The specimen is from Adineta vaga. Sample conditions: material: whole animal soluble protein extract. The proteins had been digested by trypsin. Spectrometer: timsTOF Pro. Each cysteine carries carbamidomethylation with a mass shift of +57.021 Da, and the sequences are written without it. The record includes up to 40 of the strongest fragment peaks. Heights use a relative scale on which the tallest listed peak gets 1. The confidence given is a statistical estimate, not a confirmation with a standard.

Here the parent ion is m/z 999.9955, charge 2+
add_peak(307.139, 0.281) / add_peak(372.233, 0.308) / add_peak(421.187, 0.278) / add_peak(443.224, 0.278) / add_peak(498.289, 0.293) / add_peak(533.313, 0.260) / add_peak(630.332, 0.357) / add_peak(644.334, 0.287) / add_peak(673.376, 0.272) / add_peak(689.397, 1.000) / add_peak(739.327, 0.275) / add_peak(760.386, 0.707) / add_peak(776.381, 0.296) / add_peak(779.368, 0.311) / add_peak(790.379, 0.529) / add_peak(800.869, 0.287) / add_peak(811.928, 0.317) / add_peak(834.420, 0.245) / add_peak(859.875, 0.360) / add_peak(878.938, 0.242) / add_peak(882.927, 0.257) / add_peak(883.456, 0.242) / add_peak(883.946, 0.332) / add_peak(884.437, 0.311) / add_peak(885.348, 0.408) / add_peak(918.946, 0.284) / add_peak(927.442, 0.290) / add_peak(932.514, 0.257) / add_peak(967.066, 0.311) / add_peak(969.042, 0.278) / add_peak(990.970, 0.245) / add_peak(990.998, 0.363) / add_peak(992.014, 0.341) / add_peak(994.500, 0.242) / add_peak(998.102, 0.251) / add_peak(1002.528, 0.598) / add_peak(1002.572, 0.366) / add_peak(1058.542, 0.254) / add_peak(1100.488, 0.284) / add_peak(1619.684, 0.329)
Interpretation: FPSGSYEDALKDGVILCK [90%]
Molecular formula: C89H139N21O29S
Theoretical neutral mass: 1997.9768 Da
Precursor error: -0.2 ppm
Bond coverage: 6 of 17
Precursor neutral mass: 1997.976 Da
Stretches of unproven order: F1-S3, G4-L10, K11-D12, G13-V14, C17-K18
Fragment matches: y2 at 307.139; y4 at 533.313; y6 at 689.397; b15²⁺ at 790.379; y15²⁺ at 834.420; y8 at 932.514; p-H2O²⁺ at 990.998